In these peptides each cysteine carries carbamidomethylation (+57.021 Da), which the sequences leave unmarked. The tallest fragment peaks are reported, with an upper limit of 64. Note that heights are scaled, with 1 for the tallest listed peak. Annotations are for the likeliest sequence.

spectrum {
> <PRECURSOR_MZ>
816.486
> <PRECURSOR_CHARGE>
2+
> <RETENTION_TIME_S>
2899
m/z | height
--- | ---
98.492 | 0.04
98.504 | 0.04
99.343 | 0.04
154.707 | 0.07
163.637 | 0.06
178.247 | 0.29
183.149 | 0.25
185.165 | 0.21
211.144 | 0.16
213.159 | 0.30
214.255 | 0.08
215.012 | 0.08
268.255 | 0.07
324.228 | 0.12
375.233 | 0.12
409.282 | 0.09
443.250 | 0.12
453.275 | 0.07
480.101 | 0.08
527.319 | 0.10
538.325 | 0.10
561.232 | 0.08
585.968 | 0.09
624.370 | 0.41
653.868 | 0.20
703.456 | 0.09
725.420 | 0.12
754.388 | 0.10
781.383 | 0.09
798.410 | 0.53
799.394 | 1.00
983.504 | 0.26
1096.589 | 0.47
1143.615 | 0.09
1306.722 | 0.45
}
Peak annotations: 185.165 [a2], 213.159 [b2], 324.228 [int LLP], 527.319 [y5], 624.370 [y6], 653.868 [y12++], 725.420 [y7], 983.504 [y9], 1096.589 [y10], 1306.722 [y12]
Likeliest peptide: VLLPIIEETPPPSVK
Confidence: almost certain
PTMs: none
Molecular formula: C77H130N16O22
Calculated monoisotopic mass: 1630.9546 Da
Share of listed intensity explained: 41%
Bonds covered: 7 of 14
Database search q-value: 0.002
Cleavage: one end was not made by the enzyme
Order not shown by the fragments: V1-L2, P4-I5, P11-K15

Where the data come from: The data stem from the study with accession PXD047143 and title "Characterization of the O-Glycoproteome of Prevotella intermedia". The biological material was derived from Prevotella intermedia ATCC 25611 = DSM 20706. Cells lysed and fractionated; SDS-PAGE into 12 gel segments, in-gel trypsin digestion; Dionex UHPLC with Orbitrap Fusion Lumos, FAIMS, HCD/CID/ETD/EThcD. Sample details: strain: ATCC 25611. Protease for the digest: trypsin. Source instrument: Orbitrap Fusion Lumos.